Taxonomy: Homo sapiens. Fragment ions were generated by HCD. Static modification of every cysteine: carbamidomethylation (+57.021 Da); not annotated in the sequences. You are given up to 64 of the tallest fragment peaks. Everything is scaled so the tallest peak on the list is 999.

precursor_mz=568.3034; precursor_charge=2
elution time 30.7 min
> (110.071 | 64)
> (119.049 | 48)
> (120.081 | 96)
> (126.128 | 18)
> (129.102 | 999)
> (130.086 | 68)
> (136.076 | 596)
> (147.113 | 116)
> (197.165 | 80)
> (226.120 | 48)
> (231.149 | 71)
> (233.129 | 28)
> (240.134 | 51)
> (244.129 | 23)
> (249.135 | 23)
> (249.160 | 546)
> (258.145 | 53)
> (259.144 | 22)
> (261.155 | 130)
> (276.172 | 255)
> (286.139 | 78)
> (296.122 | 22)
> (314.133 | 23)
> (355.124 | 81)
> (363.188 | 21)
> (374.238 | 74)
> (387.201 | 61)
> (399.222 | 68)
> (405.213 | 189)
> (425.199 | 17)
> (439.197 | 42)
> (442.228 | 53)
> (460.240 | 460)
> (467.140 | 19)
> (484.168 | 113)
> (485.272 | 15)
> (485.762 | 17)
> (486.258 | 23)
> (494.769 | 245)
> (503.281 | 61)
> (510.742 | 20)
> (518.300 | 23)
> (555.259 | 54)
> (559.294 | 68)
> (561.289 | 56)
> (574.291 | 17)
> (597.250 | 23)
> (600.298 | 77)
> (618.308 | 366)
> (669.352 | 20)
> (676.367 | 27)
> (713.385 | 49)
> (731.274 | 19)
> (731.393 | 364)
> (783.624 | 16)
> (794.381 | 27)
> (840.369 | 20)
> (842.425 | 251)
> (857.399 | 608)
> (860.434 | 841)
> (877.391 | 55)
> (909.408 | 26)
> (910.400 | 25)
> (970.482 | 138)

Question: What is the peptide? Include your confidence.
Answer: FKELGTPSEK (0.99)

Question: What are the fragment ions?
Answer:
y1+	147.113
y3+	363.188
y4+	460.240
y5+	561.289
y6+	618.308
y7+	731.393
y8+	860.434
y9++	494.769
b2+	276.172
b3+	405.213
b4+	518.300
b6+	676.367
y1-H2O+	129.102
y1-NH3+	130.086
y2-H2O+	258.145
y4-H2O+	442.228
y6-H2O+	600.298
y7-H2O+	713.385
y9-H2O++	485.762
y9-NH3++	486.258
b2-NH3+	259.144
b3-H2O+	387.201
precursor-H2O++	559.294
internal TPS	286.139
internal PSE-H2O	296.122
internal PSE	314.133
F immonium	120.081

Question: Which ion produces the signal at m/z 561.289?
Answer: The peak at m/z 561.289 is assigned to y5+, which represents the last 5 residues (TPSEK), charge 1+.

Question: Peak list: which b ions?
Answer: b2, b3, b4 and b6.

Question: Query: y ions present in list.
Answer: y1, y3, y4, y5, y6, y7, y8 and y9.

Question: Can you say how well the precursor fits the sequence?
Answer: A theoretical m/z of 568.3033 puts the error at +0.1 ppm.